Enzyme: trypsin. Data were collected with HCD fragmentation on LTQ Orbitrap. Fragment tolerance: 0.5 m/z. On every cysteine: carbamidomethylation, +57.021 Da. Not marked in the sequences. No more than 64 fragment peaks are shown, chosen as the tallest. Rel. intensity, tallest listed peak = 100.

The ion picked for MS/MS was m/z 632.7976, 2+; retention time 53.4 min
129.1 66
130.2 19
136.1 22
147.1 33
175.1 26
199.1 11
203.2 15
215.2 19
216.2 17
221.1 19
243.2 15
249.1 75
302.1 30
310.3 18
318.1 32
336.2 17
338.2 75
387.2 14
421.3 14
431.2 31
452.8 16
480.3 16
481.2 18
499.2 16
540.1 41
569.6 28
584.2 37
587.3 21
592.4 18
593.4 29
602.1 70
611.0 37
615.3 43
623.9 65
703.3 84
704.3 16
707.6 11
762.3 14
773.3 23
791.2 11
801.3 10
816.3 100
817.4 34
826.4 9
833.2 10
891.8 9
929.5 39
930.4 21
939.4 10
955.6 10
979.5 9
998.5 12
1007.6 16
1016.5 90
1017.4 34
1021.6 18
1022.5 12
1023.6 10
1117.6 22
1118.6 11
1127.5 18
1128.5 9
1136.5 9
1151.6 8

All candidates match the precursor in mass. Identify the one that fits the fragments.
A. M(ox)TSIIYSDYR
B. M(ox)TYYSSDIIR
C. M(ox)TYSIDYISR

A.

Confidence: 99%
What each peak is: 175.1 = y1; 338.2 = y2; 540.1 = y4; 703.3 = y5; 816.3 = y6; 929.5 = y7; 1016.5 = y8; 1117.6 = y9; 249.1 = b2; 336.2 = b3; 998.5 = y8-H2O; 318.1 = b3-H2O; 431.2 = b4-H2O; 221.1 = a2; 421.3 = a4; 623.9 = p-H2O^2; 136.1 = Y immonium; 704.3 = y5 13C; 817.4 = y6 13C; 930.4 = y7 13C; 1017.4 = y8 13C; 1118.6 = y9 13C